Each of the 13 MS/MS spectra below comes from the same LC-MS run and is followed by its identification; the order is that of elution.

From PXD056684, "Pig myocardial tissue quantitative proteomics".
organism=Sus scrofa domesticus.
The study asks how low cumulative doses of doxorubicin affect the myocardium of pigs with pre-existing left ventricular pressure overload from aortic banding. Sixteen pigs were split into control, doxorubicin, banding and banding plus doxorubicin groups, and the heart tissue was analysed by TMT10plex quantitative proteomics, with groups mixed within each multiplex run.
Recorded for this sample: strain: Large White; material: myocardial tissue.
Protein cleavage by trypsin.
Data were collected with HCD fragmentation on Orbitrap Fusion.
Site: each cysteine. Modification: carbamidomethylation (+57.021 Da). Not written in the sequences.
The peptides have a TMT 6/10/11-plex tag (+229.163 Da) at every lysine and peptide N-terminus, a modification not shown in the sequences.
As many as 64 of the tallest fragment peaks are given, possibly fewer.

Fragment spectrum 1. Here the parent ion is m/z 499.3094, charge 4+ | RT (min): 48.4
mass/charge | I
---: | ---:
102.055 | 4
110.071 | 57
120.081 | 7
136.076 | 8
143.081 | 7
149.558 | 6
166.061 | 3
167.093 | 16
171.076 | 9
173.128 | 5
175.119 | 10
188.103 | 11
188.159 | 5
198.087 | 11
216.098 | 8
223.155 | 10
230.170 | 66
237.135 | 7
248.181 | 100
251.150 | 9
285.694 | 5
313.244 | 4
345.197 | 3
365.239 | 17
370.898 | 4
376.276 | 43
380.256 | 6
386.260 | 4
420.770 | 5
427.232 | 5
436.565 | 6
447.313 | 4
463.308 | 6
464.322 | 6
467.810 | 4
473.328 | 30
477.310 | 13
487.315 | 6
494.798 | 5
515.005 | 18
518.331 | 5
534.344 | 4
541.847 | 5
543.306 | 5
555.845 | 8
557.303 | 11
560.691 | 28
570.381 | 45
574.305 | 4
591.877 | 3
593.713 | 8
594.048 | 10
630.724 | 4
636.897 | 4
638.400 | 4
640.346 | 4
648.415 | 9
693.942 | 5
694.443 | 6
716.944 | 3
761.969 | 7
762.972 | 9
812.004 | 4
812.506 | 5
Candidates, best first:
  NTVHLSWKPPK, probability 90%
Elemental formula: C85[13C]12H155N20[15N]3O21 | Order taken from the database: N1-W7
Annotated peaks:
110.071	imm H
230.170	intact tag
285.694	y3++
376.276	y1
464.322	y4++
473.328	y2
570.381	y3
591.877	y6-H2O++
648.415	y7-H2O++
716.944	y8-H2O++

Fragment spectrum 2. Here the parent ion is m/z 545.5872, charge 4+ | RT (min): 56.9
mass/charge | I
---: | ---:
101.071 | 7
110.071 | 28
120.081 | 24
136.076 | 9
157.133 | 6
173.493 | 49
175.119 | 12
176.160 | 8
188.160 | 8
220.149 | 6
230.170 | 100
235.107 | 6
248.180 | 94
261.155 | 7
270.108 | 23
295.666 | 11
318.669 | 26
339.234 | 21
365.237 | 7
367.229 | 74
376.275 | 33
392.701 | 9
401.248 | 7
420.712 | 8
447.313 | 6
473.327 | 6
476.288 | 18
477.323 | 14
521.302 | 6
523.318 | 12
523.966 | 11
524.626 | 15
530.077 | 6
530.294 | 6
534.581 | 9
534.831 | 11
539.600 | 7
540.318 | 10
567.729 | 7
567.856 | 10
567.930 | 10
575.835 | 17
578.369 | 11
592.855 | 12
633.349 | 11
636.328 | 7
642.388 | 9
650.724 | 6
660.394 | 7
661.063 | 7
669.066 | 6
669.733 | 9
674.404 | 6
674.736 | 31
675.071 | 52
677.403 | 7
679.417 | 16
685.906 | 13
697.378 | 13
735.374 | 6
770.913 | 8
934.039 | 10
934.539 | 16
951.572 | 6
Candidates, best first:
  LKETDRVSITTTK, probability 90%
Elemental formula: C87[13C]12H174N21[15N]3O29 | Order taken from the database: L1-D5, V7-I9
Annotated peaks:
230.170	intact tag
376.275	y1
401.248	b6+++
477.323	y2
523.318	b5++
567.856	y8++
578.369	y3
592.855	b6-NH3++
642.388	b7-NH3++
679.417	y4
685.906	b8-NH3++

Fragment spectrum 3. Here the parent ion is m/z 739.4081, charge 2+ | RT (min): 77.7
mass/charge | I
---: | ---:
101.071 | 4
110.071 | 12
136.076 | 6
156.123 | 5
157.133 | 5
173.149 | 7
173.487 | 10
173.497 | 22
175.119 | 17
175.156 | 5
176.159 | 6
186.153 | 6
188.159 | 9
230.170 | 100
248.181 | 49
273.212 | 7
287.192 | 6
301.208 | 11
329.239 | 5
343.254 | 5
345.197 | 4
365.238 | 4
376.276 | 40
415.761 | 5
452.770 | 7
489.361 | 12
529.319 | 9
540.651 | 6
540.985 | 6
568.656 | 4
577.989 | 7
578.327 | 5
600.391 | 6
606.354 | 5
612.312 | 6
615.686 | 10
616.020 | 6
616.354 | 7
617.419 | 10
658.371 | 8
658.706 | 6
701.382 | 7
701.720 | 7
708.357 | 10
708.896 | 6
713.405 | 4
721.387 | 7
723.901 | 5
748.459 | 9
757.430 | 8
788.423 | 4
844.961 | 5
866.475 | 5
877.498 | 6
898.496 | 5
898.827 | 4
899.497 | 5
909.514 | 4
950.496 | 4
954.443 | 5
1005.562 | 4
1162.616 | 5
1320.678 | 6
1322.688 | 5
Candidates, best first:
  ALDLDANCK, probability 90%
Elemental formula: C57[13C]8H110N14[15N]2O20S | Order taken from the database: L2-D3, L4-D5, A6-C8
Annotated peaks:
230.170	intact tag
273.212	a1
301.208	b1
376.276	y1
529.319	b3
721.387	y4
757.430	b5

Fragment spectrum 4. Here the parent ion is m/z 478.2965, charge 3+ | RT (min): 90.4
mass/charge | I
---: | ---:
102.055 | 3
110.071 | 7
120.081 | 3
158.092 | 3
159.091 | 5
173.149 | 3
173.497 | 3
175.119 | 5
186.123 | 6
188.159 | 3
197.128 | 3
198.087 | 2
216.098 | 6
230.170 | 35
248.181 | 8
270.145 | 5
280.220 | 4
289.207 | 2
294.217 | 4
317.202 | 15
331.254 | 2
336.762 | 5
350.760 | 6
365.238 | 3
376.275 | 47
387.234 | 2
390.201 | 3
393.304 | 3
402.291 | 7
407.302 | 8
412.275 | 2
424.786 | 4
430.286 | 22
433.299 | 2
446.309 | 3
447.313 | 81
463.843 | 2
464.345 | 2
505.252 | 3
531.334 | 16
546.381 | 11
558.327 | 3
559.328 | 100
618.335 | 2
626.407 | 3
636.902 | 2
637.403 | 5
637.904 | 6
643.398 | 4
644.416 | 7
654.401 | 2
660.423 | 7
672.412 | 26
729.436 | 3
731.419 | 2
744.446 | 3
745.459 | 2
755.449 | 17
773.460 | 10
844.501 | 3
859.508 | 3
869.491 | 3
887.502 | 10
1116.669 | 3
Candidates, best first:
  SLEITNVAK, probability 99%
Elemental formula: C58[13C]8H115N13[15N]2O19 | Order taken from the database: none
Annotated peaks:
102.055	imm E
198.087	internal TN-H2O
216.098	internal TN
230.170	intact tag
289.207	a1
317.202	b1
376.275	y1
402.291	a2
412.275	b2-H2O
430.286	b2
447.313	y2
531.334	a3
546.381	y3
559.328	b3
643.398	y4-NH3
644.416	a4
654.401	b4-H2O
660.423	y4
672.412	b4
744.446	y5-NH3
755.449	b5-H2O
773.460	b5
859.508	a6
869.491	b6-H2O
887.502	b6

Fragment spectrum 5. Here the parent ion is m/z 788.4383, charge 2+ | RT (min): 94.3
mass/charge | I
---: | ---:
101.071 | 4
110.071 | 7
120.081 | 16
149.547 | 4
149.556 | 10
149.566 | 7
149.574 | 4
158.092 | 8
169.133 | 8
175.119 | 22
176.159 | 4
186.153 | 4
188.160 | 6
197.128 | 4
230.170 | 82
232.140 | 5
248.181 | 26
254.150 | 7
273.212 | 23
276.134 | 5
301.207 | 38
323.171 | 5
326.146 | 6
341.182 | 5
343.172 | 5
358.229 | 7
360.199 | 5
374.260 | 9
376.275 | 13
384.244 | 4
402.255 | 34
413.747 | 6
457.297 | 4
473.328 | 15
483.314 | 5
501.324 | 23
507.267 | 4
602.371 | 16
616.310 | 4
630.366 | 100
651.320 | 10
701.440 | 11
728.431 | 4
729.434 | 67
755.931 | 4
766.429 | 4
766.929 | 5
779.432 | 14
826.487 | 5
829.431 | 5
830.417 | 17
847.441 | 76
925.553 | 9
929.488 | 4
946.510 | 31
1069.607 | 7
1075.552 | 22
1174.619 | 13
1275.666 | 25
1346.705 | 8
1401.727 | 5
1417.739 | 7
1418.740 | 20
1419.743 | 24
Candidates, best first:
  ATVEVPVGSFQGR, probability 99%
Elemental formula: C67[13C]4H115N18[15N]O21 | Order taken from the database: G8-S9
Annotated peaks:
101.071	imm Q
120.081	imm F
158.092	y1-NH3
169.133	internal VP-CO
175.119	y1
197.128	internal VP
230.170	intact tag
232.140	y2
254.150	internal PVG
273.212	a1
276.134	internal FQ
301.207	b1
341.182	internal PVGS
343.172	y3-NH3
360.199	y3
374.260	a2
384.244	b2-H2O
402.255	b2
473.328	a3
483.314	b3-H2O
501.324	b3
507.267	y4
602.371	a4
616.310	internal PVGSFQ
630.366	b4
651.320	y6
701.440	a5
729.434	b5
779.432	precursor-H2O++
826.487	b6
829.431	y8-H2O
830.417	y8-NH3
847.441	y8
925.553	b7
929.488	y9-NH3
946.510	y9
1069.607	b9
1075.552	y10
1174.619	y11
1275.666	y12

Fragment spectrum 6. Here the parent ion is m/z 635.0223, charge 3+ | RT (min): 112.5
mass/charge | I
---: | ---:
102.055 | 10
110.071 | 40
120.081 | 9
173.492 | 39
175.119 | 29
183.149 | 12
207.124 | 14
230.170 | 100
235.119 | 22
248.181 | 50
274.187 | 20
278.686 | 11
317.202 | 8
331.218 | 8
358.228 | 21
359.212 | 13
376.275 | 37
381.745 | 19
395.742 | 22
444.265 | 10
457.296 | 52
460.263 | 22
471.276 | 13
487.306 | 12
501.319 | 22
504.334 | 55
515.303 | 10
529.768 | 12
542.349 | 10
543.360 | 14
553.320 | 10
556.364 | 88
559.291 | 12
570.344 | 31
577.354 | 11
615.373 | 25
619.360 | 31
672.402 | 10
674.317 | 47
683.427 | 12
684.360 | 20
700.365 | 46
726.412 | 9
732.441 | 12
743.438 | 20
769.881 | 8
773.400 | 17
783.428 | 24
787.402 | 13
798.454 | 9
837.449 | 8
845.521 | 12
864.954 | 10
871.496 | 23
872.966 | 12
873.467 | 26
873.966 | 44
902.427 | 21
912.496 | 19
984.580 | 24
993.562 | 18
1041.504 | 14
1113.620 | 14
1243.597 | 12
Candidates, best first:
  EAEDLDRLIDQK, probability 99%
Elemental formula: C76[13C]8H141N19[15N]2O28 | Order taken from the database: A2-E3
Annotated peaks:
102.055	imm E
230.170	intact tag
331.218	a1
359.212	b1
376.275	y1
487.306	y2-NH3
501.319	y6++
504.334	y2
529.768	b7++
559.291	b3
615.373	y8++
619.360	y3
674.317	b4
700.365	b10++
732.441	y4
787.402	b5
845.521	y5
902.427	b6
1041.504	b7-NH3
Likely interfering peptide: SPGVIDNPLVMHQLR/3 at m/z 635.69, with y1 175.119, b3 471.276, y4 553.320, b4 570.344, b5 683.427, y5 684.360, y6 783.428, b6 798.454, b7 912.496, y8 993.562

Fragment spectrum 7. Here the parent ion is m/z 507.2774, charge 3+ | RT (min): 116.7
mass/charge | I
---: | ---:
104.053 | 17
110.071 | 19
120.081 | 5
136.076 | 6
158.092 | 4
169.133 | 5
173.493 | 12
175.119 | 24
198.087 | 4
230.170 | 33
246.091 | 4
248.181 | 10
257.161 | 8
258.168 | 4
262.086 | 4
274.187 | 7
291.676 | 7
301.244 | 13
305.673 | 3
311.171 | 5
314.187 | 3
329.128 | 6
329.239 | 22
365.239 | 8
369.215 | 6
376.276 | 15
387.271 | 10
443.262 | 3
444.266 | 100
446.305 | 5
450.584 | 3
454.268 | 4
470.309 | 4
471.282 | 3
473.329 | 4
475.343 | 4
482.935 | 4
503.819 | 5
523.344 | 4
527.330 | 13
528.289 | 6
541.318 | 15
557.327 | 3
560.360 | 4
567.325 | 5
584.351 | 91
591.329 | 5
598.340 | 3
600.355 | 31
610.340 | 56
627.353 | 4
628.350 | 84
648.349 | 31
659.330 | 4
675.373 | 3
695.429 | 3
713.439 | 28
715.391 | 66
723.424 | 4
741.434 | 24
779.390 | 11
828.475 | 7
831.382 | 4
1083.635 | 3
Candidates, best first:
  VDPSIMGGM[Oxidation]IVR, probability 99%
Elemental formula: C62[13C]4H115N16[15N]O19S2 | Order taken from the database: G8-M9
Annotated peaks:
104.053	imm M
158.092	y1-NH3
175.119	y1
230.170	intact tag
246.091	internal MGG
257.161	y2-NH3
262.086	internal GGM[Oxidation]
274.187	y2
301.244	a1
329.239	b1
387.271	y3
444.266	b2
470.309	y4-CH4SO
527.330	y5-CH4SO
541.318	b3
584.351	y6-CH4SO
591.329	y5
600.355	a4
610.340	b4-H2O
628.350	b4
648.349	y6
713.439	a5
715.391	y7-CH4SO
723.424	b5-H2O
741.434	b5
779.390	y7
828.475	y8-CH4SO

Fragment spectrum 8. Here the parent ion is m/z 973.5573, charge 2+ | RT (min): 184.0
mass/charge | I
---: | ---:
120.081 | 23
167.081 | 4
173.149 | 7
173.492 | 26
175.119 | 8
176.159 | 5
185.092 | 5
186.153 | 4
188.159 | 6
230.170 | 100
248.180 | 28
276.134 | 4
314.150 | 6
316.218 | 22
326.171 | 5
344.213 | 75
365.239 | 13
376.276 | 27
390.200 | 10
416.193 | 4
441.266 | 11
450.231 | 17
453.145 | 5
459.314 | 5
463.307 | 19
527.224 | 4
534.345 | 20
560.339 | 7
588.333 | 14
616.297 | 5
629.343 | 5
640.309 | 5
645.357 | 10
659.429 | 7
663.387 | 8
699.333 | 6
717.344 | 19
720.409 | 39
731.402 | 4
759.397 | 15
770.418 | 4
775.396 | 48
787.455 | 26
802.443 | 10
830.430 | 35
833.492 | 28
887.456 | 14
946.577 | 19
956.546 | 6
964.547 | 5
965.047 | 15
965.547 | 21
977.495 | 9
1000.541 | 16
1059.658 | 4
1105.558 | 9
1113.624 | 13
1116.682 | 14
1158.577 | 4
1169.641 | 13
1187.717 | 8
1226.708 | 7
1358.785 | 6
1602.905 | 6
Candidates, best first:
  NPFGNAGLLLGEASK, probability 99%
Elemental formula: C82[13C]8H146N20[15N]2O25 | Order taken from the database: none
Annotated peaks:
120.081	imm F
230.170	intact tag
316.218	a1
344.213	b1
376.276	y1
416.193	internal PFGN
441.266	b2
463.307	y2
534.345	y3
560.339	a3
588.333	b3
645.357	b4
663.387	y4
720.409	y5
731.402	a5
759.397	b5
802.443	a6
830.430	b6
833.492	y6
887.456	b7
946.577	y7
964.547	precursor-H2O++
965.047	precursor-NH3++
965.547	precursor-NH3++ M+1
1000.541	b8
1059.658	y8
1113.624	b9
1116.682	y9
1187.717	y10
1226.708	b10
1358.785	y12
1602.905	y14

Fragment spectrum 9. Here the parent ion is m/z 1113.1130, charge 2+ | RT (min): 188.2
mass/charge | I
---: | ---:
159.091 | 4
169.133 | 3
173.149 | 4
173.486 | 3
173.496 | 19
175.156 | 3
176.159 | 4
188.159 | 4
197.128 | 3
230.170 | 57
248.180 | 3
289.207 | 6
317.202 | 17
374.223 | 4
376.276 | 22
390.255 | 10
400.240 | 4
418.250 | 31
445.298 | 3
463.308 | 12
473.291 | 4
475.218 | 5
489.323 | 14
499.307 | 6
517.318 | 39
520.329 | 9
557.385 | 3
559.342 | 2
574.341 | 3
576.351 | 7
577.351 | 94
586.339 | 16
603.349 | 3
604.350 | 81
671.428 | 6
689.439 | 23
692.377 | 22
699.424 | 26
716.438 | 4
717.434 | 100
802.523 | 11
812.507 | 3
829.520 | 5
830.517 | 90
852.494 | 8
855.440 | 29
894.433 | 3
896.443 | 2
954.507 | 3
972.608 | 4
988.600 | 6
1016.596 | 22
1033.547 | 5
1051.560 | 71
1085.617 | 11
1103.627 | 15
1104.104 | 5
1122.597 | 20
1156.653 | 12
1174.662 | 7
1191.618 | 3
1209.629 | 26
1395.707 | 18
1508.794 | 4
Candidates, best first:
  STVSLIWSAPVYDGGSK, probability 99%
Elemental formula: C96[13C]8H163N21[15N]2O30 | Order taken from the database: none
Annotated peaks:
159.091	imm W
169.133	internal PV-CO
197.128	internal PV
230.170	intact tag
289.207	a1
317.202	b1
376.276	y1
390.255	a2
400.240	b2-H2O
418.250	b2
445.298	y2-H2O
463.308	y2
475.218	internal PVYD
489.323	a3
499.307	b3-H2O
517.318	b3
520.329	y3
559.342	y4-H2O
576.351	a4
577.351	y4
586.339	b4-H2O
604.350	b4
689.439	a5
692.377	y5
699.424	b5-H2O
717.434	b5
802.523	a6
812.507	b6-H2O
830.517	b6
855.440	y6
954.507	y7
988.600	a7
1016.596	b7
1033.547	y8-H2O
1051.560	y8
1085.617	b8-H2O
1103.627	b8
1104.104	precursor-H2O++
1122.597	y9
1156.653	b9-H2O
1174.662	b9
1191.618	y10-H2O
1209.629	y10
1395.707	y11
1508.794	y12

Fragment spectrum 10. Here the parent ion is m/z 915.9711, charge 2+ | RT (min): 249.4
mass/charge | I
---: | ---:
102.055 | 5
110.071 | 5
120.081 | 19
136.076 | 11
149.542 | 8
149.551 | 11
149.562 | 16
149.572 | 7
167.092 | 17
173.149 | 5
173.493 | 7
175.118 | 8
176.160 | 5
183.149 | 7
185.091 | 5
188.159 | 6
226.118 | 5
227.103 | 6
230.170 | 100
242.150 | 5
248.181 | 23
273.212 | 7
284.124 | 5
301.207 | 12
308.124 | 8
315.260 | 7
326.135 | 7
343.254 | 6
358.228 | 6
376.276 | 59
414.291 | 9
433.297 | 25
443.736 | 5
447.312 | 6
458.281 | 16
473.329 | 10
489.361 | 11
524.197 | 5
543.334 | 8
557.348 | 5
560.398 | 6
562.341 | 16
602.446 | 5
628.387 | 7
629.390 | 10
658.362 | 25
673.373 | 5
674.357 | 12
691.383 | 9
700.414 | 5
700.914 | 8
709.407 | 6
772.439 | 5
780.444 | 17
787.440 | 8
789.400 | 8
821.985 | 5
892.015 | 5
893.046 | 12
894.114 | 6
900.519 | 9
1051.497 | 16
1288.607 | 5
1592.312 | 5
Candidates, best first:
  ALEDMFDAFEGK, probability 99%
Elemental formula: C77[13C]8H129N15[15N]2O25S | Order taken from the database: F6-D7
Annotated peaks:
102.055	imm E
120.081	imm F
230.170	intact tag
273.212	a1
301.207	b1
376.276	y1
414.291	b2
433.297	y2
543.334	b3
562.341	y3
658.362	b4
709.407	y4
780.444	y5
789.400	b5
1051.497	b7
1288.607	y9

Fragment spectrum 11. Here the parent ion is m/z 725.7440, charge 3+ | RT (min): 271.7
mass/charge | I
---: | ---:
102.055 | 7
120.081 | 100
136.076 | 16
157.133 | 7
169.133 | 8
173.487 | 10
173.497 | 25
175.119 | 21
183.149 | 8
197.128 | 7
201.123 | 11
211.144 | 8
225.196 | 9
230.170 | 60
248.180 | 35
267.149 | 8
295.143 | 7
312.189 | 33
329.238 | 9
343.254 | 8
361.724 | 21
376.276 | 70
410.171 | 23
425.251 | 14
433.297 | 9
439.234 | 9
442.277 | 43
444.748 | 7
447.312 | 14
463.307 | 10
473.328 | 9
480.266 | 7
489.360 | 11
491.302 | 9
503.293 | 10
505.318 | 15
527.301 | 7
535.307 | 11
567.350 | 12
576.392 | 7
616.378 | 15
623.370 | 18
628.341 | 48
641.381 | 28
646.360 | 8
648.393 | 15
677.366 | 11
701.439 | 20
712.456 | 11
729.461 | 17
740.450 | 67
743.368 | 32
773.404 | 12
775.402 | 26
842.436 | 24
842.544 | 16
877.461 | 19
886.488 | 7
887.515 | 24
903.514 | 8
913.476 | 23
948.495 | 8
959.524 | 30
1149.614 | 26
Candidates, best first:
  GFTLNDAANSLLIITQVR, probability 90%
Elemental formula: C94[13C]4H164N25[15N]O29 | Order taken from the database: G1-T3, N5-D6, A8-L11, T15-V17
Annotated peaks:
120.081	imm F
175.119	y1
230.170	intact tag
503.293	y4
535.307	b3
616.378	y5
641.381	y12-NH3++
648.393	b4
729.461	y6
842.544	y7
877.461	b6
948.495	b7
Likely interfering peptide: VNPTVFFDIAVDGEPLGR/3 at m/z 725.73, with y4 442.277, y6 628.341, b5 740.450, y7 743.368, y8 842.436, b6 887.515, y9 913.476, b8 1149.614

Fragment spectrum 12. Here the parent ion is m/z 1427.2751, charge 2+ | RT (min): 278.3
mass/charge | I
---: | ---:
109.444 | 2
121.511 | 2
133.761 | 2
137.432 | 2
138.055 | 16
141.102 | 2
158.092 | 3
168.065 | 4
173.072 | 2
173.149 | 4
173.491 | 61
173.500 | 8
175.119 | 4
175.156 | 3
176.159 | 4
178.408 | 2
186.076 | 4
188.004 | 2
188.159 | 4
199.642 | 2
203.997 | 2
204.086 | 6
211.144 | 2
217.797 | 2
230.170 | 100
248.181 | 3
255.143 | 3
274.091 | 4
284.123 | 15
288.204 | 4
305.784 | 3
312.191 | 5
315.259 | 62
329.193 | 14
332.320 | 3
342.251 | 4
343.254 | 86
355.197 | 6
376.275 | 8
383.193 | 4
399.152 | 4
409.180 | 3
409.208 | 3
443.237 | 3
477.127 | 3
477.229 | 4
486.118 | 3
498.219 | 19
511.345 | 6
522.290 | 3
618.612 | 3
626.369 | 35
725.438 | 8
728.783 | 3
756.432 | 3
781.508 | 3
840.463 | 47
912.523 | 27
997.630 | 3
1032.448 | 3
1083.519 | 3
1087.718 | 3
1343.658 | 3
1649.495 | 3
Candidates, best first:
  IPADVDPLTITSSLSSDGVLTVNGPR, probability 90%
Elemental formula: C121[13C]4H210N31[15N]O43 | Order taken from the database: P2-A3, P7-D17, G18-V19, L20-V22, G24-P25
Annotated peaks:
158.092	y1-NH3
175.119	y1
211.144	internal PL
230.170	intact tag
255.143	y2-NH3
284.123	internal PAD
312.191	internal PLT
315.259	a1
329.193	y3
343.254	b1
383.193	internal PADV
443.237	y4
498.219	internal PADVD
511.345	b3
626.369	b4
725.438	b5
756.432	y7
840.463	b6
912.523	y9

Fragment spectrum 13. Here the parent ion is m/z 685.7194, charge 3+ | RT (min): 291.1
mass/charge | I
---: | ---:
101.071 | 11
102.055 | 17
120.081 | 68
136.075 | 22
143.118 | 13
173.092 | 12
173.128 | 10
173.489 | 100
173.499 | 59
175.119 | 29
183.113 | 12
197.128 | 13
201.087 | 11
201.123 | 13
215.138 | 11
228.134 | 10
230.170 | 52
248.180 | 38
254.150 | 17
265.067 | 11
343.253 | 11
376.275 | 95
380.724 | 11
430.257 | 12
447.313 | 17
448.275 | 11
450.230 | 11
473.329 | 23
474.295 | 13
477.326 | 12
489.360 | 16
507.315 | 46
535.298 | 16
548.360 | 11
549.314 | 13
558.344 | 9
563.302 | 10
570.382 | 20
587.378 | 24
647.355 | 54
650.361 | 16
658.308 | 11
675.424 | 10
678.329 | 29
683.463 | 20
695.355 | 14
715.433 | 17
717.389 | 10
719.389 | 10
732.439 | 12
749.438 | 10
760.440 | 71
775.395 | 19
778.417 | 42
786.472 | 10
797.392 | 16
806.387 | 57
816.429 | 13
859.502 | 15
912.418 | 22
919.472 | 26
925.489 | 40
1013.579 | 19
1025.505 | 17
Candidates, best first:
  SSVSGIVATVFGATGFLGR, probability 99%
Elemental formula: C90[13C]4H152N23[15N]O27 | Order taken from the database: S1-G5, T9-V10, G12-A13, G15-G18
Annotated peaks:
120.081	imm F
175.119	y1
230.170	intact tag
549.314	y5
563.302	y11++
647.355	b5
650.361	y6
732.439	a6
760.440	b6
778.417	y8
859.502	b7
925.489	y9
1013.579	b9-H2O